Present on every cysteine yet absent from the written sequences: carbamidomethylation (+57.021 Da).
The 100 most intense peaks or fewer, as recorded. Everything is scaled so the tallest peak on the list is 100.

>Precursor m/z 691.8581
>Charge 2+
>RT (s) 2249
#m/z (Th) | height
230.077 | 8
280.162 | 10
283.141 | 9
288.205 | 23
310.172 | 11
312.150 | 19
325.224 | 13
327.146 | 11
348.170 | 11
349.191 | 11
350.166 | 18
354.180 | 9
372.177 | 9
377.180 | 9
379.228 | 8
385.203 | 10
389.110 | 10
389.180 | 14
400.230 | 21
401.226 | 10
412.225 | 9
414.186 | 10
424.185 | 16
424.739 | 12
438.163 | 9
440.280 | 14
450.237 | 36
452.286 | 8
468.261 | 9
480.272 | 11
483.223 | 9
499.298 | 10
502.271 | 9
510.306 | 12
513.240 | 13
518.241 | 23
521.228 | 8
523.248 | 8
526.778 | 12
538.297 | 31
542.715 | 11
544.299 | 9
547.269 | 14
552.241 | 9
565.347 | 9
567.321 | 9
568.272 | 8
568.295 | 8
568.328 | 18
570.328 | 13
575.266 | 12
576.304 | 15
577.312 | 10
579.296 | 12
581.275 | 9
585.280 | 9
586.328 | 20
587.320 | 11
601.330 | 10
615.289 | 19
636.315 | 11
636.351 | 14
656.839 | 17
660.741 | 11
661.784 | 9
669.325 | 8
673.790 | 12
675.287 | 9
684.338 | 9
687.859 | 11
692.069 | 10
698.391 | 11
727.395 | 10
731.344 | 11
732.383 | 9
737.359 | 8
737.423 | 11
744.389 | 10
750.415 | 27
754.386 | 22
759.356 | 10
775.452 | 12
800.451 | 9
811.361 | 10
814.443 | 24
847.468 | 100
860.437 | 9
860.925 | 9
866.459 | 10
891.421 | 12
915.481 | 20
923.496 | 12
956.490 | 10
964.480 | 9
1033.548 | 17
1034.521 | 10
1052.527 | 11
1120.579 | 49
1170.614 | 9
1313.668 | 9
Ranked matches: {"YVSWPGQALAYK": "90%"}
Calculated mass: 1381.7030 Da | Cleavages seen: 4 of 11 | Protein's organism: Caulobacter vibrioides | Stretches of unproven order: Y1-V2, G6-K12
Identified fragments: 847.468 is y8, 1120.579 is y10, 538.297 is PGQALA internal, 750.415 is y7, 518.241 is b4-H2O, 615.289 is b5-H2O, 1033.548 is y9, 283.141 is PGQ internal, 354.180 is PGQA internal

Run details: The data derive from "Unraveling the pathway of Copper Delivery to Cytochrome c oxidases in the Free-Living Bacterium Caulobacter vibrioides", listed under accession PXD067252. The sample was taken from Caulobacter vibrioides NA1000. For digestion, trypsin was used. Instrument = timsTOF Pro.